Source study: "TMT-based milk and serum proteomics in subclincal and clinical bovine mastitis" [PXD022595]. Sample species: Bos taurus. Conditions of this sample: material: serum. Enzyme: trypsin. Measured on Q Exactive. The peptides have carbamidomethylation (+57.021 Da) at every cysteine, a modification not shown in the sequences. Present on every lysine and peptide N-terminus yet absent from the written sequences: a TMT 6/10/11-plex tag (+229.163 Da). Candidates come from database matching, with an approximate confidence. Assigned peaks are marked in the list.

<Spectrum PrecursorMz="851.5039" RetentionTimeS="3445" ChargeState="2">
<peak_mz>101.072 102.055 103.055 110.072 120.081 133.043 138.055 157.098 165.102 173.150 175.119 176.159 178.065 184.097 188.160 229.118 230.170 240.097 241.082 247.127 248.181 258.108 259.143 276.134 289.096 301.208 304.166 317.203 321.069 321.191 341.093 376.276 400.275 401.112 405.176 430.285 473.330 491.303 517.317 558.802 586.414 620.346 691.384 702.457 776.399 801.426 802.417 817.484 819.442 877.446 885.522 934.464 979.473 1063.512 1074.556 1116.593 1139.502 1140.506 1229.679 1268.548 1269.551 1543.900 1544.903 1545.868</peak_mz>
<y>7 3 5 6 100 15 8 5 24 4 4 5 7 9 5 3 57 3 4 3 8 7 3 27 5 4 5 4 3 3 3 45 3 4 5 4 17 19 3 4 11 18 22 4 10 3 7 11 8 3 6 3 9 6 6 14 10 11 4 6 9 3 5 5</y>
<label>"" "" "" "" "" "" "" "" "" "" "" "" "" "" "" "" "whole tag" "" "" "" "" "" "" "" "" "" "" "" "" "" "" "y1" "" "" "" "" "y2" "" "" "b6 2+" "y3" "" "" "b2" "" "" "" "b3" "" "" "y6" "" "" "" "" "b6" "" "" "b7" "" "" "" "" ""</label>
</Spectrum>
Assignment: KDDSPDLPK
Match confidence: firm
Alternative assignments: nothing close
Modifications: only the fixed ones | Chemical formula: C67[13C]12H131N14[15N]3O23 | Calculated mass: 1700.9917 Da | Precursor error: +0.9 ppm | Cleavages seen: 5 of 8 | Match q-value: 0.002 | Species: Bos taurus | Observed mass: 1700.993 Da | Specificity: one end was not made by the enzyme